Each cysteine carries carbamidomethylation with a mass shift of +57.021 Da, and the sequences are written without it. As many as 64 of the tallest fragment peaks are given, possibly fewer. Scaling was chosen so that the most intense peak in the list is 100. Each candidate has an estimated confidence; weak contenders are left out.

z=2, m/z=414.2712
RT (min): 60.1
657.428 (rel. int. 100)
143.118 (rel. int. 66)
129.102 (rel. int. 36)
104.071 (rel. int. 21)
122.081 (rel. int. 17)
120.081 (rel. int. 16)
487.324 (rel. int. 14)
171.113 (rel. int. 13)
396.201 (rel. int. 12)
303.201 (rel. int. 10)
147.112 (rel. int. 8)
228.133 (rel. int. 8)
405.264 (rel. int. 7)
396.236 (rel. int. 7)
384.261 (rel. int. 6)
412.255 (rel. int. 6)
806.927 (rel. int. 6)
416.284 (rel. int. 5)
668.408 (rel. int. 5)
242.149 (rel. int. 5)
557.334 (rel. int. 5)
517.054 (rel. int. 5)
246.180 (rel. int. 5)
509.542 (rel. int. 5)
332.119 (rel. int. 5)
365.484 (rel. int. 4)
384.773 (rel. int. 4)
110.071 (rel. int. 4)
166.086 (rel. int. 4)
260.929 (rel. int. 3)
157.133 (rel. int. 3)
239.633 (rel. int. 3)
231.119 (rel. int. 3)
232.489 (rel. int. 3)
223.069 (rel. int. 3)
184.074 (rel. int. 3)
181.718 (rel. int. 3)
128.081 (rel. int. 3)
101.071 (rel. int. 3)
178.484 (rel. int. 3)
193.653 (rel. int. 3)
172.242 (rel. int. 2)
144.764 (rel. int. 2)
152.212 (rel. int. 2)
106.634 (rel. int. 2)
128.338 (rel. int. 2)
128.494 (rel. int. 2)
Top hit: GLGLALGVK
Posterior probability: 99%
Other contenders: -
Modified residues: none
Monoisotopic mass: 826.5276 Da
Precursor error: +0.3 ppm
Backbone bonds with an ion: 7 of 8
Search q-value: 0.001
Protein match: Serine beta-lactamase-like protein LACTB, mitochondrial (LACTB, P83111)
Location: 47-55
Protein's organism: Homo sapiens
Precursor neutral mass: 826.528 Da
Order not shown by the fragments: G1-L2
Fragment matches:
y1-H2O	129.10
a2	143.12
y1	147.11
b2	171.11
b3	228.13
internal GLA	242.15
y2	246.18
y3	303.20
a5	384.26
p-H2O++	405.26
b5	412.26
y4	416.28
y5	487.32
y7	657.43

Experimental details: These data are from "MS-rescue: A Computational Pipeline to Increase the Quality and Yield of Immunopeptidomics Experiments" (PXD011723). The material is from Homo sapiens. The peptides were measured without protease digestion. Instrument used: Orbitrap Fusion Lumos.